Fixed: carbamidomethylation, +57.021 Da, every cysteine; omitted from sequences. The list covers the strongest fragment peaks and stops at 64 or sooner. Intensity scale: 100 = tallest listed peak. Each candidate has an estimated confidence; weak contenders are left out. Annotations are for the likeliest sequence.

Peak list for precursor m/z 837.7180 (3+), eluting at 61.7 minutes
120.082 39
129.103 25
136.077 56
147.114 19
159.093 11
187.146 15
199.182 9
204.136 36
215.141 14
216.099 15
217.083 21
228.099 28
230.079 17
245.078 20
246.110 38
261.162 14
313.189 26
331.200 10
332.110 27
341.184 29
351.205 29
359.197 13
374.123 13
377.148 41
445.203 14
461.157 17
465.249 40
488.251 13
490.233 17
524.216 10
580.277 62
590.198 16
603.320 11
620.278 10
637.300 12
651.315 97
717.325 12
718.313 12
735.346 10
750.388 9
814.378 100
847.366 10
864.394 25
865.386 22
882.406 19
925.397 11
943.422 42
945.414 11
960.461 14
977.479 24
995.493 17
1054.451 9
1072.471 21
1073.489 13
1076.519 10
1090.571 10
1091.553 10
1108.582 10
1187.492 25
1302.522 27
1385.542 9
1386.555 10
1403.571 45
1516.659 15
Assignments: 147.114 y1; 204.136 y2; 351.205 y3; 465.249 y4; 580.277 y5; 651.315 y6; 814.378 y7; 943.422 y8; 1072.471 y9; 1187.492 y10; 1302.522 y11; 1403.571 y12; 1516.659 y13; 246.110 b3; 359.197 b4; 882.406 b8; 995.493 b9; 1108.582 b10; 129.103 y1-H2O; 1054.451 y9-H2O; 1386.555 y12-NH3; 228.099 b3-H2O; 341.184 b4-H2O; 488.251 b5-H2O; 717.325 b7-H2O; 718.313 b7-NH3; 864.394 b8-H2O; 865.386 b8-NH3; 977.479 b9-H2O; 1090.571 b10-H2O; 1091.553 b10-NH3; 331.200 a4; 187.146 TI-CO internal; 215.141 TI internal; 217.083 TD internal; 230.079 DN internal; 245.078 DE internal; 261.162 IF internal; 332.110 TDD internal; 374.123 DEE internal; 377.148 FDN internal; 461.157 TDDE internal; 490.233 IFDN internal; 524.216 FDNF internal; 120.082 imm(F); 136.077 imm(Y)
ID: SGTIFDNFLITDDEEYADNFGK (confident)
Calculated mass: 2510.1125 Da
Precursor mass error: +7.8 ppm
Backbone bonds with an ion: 16 of 21
Organism: Homo sapiens
Observed mass: 2510.132 Da

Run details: The origin of the sample is Homo sapiens. enzyme=trypsin. How were the ions fragmented? By HCD.